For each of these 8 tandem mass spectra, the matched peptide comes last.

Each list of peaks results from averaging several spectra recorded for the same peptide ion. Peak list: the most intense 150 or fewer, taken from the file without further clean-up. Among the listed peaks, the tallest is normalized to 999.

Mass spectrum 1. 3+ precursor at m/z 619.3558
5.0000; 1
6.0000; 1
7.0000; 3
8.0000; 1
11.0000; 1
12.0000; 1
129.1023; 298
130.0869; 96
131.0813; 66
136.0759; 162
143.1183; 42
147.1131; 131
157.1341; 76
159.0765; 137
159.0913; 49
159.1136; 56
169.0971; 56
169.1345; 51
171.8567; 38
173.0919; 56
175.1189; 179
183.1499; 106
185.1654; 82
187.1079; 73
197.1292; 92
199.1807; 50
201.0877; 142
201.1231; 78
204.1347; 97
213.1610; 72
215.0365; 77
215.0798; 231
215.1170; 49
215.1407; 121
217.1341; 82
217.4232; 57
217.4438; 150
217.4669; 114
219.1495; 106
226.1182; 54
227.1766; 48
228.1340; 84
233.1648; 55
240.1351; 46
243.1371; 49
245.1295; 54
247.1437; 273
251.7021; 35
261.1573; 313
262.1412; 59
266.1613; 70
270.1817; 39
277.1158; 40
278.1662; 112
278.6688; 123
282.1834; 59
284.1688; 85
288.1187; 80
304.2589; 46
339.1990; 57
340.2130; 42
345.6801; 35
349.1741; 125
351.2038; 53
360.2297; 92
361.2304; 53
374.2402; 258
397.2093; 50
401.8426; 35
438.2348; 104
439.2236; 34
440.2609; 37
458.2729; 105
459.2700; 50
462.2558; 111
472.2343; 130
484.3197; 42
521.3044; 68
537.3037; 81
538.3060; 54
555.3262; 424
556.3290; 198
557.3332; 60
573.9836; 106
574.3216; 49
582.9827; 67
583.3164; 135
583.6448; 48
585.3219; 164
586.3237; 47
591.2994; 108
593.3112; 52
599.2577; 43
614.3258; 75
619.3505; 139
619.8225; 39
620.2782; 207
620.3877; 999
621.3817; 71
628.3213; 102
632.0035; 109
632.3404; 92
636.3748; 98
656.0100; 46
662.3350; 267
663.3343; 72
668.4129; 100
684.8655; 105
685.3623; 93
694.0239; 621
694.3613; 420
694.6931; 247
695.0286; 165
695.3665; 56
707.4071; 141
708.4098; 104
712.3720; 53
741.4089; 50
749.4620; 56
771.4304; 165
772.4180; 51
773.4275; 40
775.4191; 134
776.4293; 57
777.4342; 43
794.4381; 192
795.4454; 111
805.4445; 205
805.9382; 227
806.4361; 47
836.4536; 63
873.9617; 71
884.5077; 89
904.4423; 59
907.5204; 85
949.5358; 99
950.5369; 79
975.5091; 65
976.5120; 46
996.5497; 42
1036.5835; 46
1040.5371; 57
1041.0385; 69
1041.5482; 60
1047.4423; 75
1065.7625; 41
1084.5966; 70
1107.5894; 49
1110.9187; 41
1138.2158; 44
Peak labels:
- y1-H2O, 129.1023
- y1-NH3, 130.0869
- y1, 147.1131
- b3-H2O^2, 169.0971
- y2-NH3, 187.1079
- y2, 204.1347
- b5^2, 262.1412
- y3, 351.2038
- y4, 438.2348
- y5, 537.3037
- y5 13C, 538.3060
- precursor^3, 619.3505
- b6, 636.3748
- y7, 707.4071
- y7 13C, 708.4098
- b7, 749.4620
- y8, 794.4381
- y8 13C, 795.4454
- y9, 907.5204
- b9, 949.5358
- b9 13C, 950.5369
- y10, 1036.5835
- y11, 1107.5894
Sequence: PKEPAILAEISGIVSFGK
Chance of being right: 0.90
Runners-up: none close
PTMs: none; Elemental formula: C86H142N20O25; Monoisotopic mass: 1855.0455 Da

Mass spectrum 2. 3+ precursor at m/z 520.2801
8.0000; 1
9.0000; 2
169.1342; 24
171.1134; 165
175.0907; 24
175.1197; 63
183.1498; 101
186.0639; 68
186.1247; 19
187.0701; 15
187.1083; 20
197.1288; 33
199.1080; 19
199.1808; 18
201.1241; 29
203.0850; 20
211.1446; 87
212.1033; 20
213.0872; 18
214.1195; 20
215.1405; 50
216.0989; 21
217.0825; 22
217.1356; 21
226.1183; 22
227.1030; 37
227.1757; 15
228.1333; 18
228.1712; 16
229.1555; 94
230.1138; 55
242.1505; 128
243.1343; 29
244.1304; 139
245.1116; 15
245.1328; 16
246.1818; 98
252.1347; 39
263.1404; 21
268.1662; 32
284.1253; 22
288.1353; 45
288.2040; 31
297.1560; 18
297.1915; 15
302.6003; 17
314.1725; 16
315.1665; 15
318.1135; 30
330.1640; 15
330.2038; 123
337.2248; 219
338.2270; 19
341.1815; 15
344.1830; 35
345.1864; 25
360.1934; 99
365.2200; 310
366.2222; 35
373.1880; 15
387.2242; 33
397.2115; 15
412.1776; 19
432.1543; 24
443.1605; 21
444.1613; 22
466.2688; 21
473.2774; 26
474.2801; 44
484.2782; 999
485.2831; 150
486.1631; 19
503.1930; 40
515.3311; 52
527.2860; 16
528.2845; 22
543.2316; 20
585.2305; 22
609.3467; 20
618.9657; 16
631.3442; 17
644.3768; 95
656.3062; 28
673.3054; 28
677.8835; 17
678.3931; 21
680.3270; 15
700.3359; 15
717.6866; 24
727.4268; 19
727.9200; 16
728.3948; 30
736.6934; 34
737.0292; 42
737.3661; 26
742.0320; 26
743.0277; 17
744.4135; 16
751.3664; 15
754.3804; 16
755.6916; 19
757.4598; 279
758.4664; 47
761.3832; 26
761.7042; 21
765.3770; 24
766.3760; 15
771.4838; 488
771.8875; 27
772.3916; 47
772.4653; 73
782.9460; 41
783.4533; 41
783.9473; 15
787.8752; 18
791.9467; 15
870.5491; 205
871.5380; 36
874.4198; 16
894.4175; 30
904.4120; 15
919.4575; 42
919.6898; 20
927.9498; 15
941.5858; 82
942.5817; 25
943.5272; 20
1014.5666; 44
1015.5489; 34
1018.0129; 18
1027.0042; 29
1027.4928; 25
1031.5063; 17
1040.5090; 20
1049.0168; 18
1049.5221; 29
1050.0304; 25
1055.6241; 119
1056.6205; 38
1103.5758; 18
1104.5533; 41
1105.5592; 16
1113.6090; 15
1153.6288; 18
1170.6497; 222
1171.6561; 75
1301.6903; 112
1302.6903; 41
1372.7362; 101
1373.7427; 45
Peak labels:
- b2, 171.1134
- y1, 175.1197
- b3, 242.1505
- y2, 288.2040
- y4, 515.3311
- y5, 644.3768
- y6, 757.4598
- y6 13C, 758.4664
- y7, 870.5491
- y7 13C, 871.5380
- y8, 941.5858
- y8 13C, 942.5817
- y9, 1055.6241
- y9 13C, 1056.6205
- y10-NH3, 1153.6288
- y10, 1170.6497
- y10 13C, 1171.6561
Sequence: AVAM(ox)DNAILENILR
Chance of being right: 0.99
Runners-up: none close
PTMs: oxidation on M4; Elemental formula: C66H115N19O22S; Monoisotopic mass: 1557.8185 Da

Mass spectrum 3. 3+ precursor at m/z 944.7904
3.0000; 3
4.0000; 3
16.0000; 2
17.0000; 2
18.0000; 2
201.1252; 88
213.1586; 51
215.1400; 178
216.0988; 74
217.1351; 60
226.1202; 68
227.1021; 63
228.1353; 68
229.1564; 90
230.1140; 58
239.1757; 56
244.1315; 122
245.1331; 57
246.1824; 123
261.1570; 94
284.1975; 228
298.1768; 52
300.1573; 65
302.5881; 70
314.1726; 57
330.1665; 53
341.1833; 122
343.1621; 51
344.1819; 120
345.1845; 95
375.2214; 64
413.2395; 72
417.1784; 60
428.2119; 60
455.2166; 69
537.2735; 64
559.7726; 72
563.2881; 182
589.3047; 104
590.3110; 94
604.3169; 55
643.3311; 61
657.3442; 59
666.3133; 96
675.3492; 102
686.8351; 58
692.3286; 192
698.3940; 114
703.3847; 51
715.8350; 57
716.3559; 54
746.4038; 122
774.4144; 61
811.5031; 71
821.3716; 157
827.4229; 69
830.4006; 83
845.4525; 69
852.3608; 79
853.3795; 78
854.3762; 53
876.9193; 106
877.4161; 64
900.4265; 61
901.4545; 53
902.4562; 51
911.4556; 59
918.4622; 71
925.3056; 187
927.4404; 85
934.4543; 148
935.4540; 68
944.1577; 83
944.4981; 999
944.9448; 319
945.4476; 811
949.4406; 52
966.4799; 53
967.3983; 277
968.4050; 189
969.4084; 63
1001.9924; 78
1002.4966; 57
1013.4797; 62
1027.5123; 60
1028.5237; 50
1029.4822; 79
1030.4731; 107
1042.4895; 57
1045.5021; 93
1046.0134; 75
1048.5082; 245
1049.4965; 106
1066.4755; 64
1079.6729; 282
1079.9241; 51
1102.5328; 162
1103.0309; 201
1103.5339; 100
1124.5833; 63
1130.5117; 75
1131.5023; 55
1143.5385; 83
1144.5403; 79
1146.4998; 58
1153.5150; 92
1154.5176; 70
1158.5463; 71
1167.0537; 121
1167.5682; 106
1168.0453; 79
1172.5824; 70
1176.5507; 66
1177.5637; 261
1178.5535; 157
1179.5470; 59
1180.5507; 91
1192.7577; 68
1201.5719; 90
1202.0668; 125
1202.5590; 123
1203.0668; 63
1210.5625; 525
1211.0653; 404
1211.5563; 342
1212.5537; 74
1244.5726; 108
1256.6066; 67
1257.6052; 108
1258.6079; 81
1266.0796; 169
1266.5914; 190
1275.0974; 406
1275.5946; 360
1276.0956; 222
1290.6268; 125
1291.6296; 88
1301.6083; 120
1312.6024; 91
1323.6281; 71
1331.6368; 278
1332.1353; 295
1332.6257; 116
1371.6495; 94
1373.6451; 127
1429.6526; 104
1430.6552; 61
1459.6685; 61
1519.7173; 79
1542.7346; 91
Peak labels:
- VI internal, 213.1586
- NL internal, 228.1353
- y2-NH3, 229.1564
- y2, 246.1824
- b3, 284.1975
- IES internal, 330.1665
- y3, 375.2214
- b4, 413.2395
- GMEV internal, 417.1784
- y5, 563.2881
- y6, 692.3286
- y7, 821.3716
- b8, 830.4006
- y8, 934.4543
- y8 13C, 935.4540
- y16^2, 966.4799
- y17^2, 1001.9924
- y17^2 13C, 1002.4966
- b10, 1030.4731
- y18^2, 1045.5021
- y18^2 13C, 1046.0134
- y9, 1048.5082
- y9 13C, 1049.4965
- y19^2, 1102.5328
- y19^2 13C, 1103.0309
- y19^2 13C2, 1103.5339
- y20-NH3^2, 1158.5463
- y20^2, 1167.0537
- y20^2 13C, 1167.5682
- y10, 1177.5637
- y10 13C, 1178.5535
- y10 13C2, 1179.5470
- y21-H2O^2, 1201.5719
- y21-H2O^2 13C, 1202.0668
- y21-H2O^2 13C2, 1202.5590
- y21-H2O^2 13C3, 1203.0668
- y21^2, 1210.5625
- y21^2 13C, 1211.0653
- y21^2 13C2, 1211.5563
- y22-H2O^2, 1266.0796
- y22-H2O^2 13C, 1266.5914
- y22^2, 1275.0974
- y22^2 13C, 1275.5946
- y22^2 13C2, 1276.0956
- y11, 1290.6268
- y11 13C, 1291.6296
- b12, 1301.6083
- y23^2, 1331.6368
- y23^2 13C, 1332.1353
- y23^2 13C2, 1332.6257
- b13, 1429.6526
- b13 13C, 1430.6552
- b14, 1542.7346
Sequence: AVIESENSAERDQLLENLQ(deam)EGMEVK
Chance of being right: 0.99
Runners-up: none close
PTMs: deamidation on Q19; Elemental formula: C117H194N32O47S; Monoisotopic mass: 2831.3495 Da

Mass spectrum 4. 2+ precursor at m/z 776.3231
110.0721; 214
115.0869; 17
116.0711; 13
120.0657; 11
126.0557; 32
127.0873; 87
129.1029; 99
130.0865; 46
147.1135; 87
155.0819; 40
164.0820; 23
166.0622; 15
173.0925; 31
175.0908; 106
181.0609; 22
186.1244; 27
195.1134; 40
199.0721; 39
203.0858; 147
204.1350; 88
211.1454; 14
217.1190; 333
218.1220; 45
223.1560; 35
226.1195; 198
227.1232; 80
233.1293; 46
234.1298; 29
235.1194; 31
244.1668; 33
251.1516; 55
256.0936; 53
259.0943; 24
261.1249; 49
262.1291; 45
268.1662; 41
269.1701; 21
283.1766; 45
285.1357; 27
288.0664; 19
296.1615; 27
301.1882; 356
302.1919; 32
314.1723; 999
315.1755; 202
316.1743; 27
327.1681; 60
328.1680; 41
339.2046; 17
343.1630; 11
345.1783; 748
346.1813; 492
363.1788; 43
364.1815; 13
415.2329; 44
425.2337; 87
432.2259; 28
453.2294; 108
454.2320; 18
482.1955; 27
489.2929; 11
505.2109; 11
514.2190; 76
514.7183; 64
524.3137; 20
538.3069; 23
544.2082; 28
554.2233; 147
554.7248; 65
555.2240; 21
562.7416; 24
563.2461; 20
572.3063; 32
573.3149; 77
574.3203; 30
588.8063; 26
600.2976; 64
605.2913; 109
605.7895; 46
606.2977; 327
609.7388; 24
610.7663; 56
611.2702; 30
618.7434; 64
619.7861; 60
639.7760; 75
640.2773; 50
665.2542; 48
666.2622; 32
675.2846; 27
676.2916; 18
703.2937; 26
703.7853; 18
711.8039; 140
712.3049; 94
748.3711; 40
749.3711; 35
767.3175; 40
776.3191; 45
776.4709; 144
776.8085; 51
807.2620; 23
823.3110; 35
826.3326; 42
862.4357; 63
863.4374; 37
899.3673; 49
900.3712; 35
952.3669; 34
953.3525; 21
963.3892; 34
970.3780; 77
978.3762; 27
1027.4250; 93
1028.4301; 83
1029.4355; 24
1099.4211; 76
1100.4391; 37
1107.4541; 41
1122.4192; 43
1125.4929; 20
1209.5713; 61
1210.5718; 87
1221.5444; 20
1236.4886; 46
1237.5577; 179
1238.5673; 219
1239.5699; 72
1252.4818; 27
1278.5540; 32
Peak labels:
- imm. H, 110.0721
- y1-H2O, 129.1029
- y1-NH3, 130.0865
- y1, 147.1135
- a2, 175.0908
- y2-H2O, 186.1244
- b2, 203.0858
- y2, 204.1350
- y3-H2O, 283.1766
- y3, 301.1882
- y3 13C, 302.1919
- b3, 316.1743
- y4, 415.2329
- a4, 425.2337
- b4, 453.2294
- b4 13C, 454.2320
- a5, 572.3063
- b5, 600.2976
- y8-H2O^2, 609.7388
- y8^2, 618.7434
- y9^2, 675.2846
- precursor-H2O^2, 767.3175
- precursor^2, 776.3191
- precursor^2 13C, 776.8085
- y6, 952.3669
- y7, 1099.4211
- y7 13C, 1100.4391
- y8, 1236.4886
Sequence: AMLHFC(gsh)ENPGK
Chance of being right: 0.99
Runners-up: none close
PTMs: glutathionylation on C6; Elemental formula: C64H98N18O21S3; Monoisotopic mass: 1550.6316 Da

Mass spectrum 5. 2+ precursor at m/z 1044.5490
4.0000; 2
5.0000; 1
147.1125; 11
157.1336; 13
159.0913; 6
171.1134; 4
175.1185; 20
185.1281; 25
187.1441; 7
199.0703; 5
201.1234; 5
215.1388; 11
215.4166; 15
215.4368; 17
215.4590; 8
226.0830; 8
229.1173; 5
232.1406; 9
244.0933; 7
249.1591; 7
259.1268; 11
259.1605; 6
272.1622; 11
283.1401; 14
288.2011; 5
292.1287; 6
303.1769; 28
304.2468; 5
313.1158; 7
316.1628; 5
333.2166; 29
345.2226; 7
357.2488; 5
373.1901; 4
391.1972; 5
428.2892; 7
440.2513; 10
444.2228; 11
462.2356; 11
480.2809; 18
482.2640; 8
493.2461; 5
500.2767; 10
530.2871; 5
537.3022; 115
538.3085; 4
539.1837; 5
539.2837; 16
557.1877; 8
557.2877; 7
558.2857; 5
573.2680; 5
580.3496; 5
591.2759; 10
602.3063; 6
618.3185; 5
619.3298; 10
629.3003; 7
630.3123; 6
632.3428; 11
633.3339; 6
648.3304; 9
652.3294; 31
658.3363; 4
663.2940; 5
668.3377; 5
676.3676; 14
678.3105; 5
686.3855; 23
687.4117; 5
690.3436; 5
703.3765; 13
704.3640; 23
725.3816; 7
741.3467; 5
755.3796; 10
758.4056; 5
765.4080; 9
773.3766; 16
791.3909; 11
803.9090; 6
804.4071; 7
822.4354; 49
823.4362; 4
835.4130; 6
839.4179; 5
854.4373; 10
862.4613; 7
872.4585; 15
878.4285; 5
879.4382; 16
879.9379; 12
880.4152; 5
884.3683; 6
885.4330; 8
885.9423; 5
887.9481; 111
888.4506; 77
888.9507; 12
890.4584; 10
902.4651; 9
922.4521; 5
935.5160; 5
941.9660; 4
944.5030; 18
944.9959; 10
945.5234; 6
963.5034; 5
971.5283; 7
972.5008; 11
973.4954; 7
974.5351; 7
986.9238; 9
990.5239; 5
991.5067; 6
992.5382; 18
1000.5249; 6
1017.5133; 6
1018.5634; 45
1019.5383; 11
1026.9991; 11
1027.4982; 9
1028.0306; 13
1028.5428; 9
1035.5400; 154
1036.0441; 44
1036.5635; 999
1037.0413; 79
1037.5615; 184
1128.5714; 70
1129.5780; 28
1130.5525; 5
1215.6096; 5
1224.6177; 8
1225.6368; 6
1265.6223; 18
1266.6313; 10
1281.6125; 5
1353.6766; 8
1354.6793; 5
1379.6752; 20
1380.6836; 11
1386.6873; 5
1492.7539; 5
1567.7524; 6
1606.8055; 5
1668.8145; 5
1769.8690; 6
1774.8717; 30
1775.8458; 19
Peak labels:
- a2, 157.1336
- y1, 175.1185
- b2, 185.1281
- y2, 232.1406
- y3, 345.2226
- y12^2, 690.3436
- y14^2, 803.9090
- y14^2 13C, 804.4071
- y15^2, 839.4179
- y8-NH3, 885.4330
- y8, 902.4651
- y18-NH3^2, 1000.5249
- precursor-H2O^2, 1035.5400
- precursor-H2O^2 13C, 1036.0441
- y10, 1128.5714
- y10 13C, 1129.5780
- y11, 1265.6223
- y11 13C, 1266.6313
- y12, 1379.6752
- y12 13C, 1380.6836
- y13, 1492.7539
- y14, 1606.8055
Sequence: AIIP(ox)ANINHPESEPMIIGR
Chance of being right: 0.85
Runners-up: anything else (0.15)
PTMs: oxidation on P4; Elemental formula: C91H150N26O28S; Monoisotopic mass: 2087.0834 Da

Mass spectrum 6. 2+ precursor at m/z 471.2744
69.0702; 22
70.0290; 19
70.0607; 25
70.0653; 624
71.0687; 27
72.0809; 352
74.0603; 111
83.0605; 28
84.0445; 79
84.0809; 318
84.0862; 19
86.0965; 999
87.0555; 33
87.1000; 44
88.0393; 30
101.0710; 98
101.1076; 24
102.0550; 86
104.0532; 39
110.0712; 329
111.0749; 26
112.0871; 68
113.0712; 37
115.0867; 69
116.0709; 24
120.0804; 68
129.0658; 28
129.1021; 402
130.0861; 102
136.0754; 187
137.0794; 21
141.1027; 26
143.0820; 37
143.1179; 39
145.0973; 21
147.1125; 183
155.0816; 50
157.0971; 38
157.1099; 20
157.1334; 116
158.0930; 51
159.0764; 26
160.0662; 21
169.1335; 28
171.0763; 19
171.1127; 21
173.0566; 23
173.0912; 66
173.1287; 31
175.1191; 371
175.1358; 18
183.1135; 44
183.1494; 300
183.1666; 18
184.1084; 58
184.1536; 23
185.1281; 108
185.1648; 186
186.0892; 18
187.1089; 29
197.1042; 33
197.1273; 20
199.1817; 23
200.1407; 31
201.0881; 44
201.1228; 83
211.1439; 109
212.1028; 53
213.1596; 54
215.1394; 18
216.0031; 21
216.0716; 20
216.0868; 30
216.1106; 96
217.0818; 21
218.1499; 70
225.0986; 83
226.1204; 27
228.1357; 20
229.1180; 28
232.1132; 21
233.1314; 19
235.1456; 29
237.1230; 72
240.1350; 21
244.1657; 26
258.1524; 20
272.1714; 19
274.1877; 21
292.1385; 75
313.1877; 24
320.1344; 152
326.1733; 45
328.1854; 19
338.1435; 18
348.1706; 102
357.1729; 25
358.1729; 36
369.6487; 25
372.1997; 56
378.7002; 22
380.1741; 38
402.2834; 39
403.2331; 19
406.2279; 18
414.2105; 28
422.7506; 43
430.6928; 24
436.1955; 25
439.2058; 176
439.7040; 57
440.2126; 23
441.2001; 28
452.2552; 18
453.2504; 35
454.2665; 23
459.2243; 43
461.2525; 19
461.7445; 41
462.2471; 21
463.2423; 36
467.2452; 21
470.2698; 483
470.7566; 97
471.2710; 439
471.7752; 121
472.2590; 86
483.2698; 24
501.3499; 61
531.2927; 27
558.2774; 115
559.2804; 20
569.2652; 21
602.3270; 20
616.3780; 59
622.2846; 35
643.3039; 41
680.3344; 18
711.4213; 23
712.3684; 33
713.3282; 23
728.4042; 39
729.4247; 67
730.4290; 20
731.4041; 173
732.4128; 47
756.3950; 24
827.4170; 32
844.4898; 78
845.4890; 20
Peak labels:
- imm. P, 70.0653
- imm. P 13C, 71.0687
- imm. V, 72.0809
- imm. K-NH3, 84.0809
- imm. L/I, 86.0965
- imm. L/I 13C, 87.1000
- imm. D, 88.0393
- imm. K, 101.1076
- imm. R-NH3, 112.0871
- y1-H2O, 157.1099
- y1-NH3, 158.0930
- y1, 175.1191
- a2, 183.1494
- a2 13C, 184.1536
- b2, 211.1439
- y2, 274.1877
- b3, 326.1733
- y3, 402.2834
- y7^2, 422.7506
- b4, 441.2001
- precursor^2, 471.2710
- precursor^2 13C, 471.7752
- y4, 501.3499
- y5, 616.3780
- y6, 731.4041
- y6 13C, 732.4128
- y7, 844.4898
- y7 13C, 845.4890
Sequence: PLDDVKVR
Chance of being right: 0.99
Runners-up: none close
PTMs: none; Elemental formula: C41H72N12O13; Monoisotopic mass: 940.5342 Da

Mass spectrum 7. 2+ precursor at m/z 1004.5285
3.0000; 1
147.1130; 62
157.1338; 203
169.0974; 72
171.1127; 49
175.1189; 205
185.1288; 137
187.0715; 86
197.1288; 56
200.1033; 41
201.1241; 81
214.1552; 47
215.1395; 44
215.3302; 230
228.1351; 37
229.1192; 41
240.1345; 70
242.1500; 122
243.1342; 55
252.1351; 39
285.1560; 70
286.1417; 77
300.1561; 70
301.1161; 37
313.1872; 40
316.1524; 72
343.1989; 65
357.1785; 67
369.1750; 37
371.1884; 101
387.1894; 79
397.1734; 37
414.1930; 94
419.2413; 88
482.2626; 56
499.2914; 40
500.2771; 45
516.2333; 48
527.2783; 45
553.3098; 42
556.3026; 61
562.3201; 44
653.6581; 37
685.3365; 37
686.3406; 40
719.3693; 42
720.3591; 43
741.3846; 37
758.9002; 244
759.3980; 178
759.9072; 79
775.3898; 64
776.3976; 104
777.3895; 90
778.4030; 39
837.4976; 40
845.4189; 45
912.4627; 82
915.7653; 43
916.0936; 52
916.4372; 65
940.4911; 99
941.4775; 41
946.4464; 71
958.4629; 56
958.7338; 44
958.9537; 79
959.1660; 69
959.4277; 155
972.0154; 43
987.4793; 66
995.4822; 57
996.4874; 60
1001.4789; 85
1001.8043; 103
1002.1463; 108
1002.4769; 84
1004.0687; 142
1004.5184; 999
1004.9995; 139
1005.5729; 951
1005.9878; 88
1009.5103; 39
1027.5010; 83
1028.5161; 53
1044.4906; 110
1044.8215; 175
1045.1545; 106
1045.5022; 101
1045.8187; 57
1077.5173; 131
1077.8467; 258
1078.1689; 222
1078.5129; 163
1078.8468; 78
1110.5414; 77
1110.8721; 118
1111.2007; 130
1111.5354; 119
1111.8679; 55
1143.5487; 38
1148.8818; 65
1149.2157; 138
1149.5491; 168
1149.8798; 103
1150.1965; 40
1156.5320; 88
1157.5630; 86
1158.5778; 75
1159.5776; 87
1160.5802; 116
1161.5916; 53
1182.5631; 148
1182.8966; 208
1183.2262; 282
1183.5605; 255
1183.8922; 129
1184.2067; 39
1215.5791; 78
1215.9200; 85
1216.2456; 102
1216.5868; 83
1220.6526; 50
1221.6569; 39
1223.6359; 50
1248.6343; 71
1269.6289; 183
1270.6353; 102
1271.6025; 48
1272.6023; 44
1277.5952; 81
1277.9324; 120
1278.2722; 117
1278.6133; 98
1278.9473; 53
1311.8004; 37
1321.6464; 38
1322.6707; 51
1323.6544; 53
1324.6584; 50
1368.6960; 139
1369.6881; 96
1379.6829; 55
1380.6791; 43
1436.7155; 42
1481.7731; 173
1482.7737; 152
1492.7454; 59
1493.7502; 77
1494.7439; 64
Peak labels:
- y1, 175.1189
- a2, 215.1395
- b2, 243.1342
- b3, 357.1785
- b4-NH3, 397.1734
- b4, 414.1930
- y3, 419.2413
- a5, 499.2914
- b5, 527.2783
- y4, 556.3026
- y5, 685.3365
- y12^2, 741.3846
- y7, 912.4627
- precursor^2, 1004.5184
- y8-H2O, 1009.5103
- y8, 1027.5010
- y8 13C, 1028.5161
- y9, 1156.5320
- y10, 1269.6289
- y10 13C, 1270.6353
- y11, 1368.6960
- y11 13C, 1369.6881
- y12, 1481.7731
- y12 13C, 1482.7737
Sequence: IENGILVLEDINEHPFR
Chance of being right: 0.90
Runners-up: none close
PTMs: none; Elemental formula: C90H142N24O28; Monoisotopic mass: 2007.0425 Da

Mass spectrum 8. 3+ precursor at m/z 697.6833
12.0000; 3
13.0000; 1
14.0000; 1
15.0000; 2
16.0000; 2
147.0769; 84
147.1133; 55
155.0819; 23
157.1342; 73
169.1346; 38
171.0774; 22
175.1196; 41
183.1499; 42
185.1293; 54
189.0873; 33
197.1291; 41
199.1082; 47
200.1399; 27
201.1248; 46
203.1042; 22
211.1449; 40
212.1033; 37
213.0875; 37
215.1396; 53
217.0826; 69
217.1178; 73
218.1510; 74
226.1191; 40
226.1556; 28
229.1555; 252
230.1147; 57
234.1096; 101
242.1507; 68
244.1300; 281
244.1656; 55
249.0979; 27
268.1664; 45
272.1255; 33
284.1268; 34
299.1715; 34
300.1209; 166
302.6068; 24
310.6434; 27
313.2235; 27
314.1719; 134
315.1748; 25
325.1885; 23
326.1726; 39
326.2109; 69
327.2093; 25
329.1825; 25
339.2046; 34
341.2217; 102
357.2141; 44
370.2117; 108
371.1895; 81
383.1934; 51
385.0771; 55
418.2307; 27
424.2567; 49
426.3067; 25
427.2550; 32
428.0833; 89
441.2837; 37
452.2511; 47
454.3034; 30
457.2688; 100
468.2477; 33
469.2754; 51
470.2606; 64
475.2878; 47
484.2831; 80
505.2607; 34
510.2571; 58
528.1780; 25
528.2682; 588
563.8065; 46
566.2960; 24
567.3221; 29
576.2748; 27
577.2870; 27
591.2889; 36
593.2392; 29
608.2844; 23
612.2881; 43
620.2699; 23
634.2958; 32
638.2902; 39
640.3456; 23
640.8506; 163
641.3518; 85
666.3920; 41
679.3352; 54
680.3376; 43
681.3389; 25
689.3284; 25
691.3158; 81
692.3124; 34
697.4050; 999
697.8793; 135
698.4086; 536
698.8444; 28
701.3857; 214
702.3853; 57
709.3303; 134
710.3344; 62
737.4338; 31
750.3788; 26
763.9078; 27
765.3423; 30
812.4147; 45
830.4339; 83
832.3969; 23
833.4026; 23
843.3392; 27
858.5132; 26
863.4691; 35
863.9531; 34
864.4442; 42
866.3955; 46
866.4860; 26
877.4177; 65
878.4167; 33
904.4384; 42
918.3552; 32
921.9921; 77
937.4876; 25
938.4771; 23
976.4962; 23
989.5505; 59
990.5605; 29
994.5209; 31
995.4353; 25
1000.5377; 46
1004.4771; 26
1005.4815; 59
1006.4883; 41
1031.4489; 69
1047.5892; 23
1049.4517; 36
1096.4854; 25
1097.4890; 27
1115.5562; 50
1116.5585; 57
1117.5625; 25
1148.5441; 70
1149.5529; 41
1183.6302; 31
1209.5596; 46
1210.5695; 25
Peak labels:
- y1, 147.1133
- y2-NH3, 217.1178
- b6-H2O^2, 310.6434
- y4, 475.2878
- b6-H2O, 620.2699
- b6, 638.2902
- a7, 681.3389
- b7-H2O, 691.3158
- b7-H2O 13C, 692.3124
- y6, 701.3857
- y6 13C, 702.3853
- b7, 709.3303
- b7 13C, 710.3344
- y7-H2O, 812.4147
- y7, 830.4339
- b9, 877.4177
- b9 13C, 878.4167
- b10, 976.4962
- y9, 1000.5377
- y10, 1115.5562
- y10 13C, 1116.5585
- y10 13C2, 1117.5625
- b12, 1148.5441
- b12 13C, 1149.5529
Sequence: HALDNSAPAVDGIEPELQSK
Chance of being right: 0.99
Runners-up: none close
PTMs: none; Elemental formula: C89H143N25O33; Monoisotopic mass: 2090.0280 Da

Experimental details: Sample source (organism): Escherichia coli. Fragmentation used: HCD.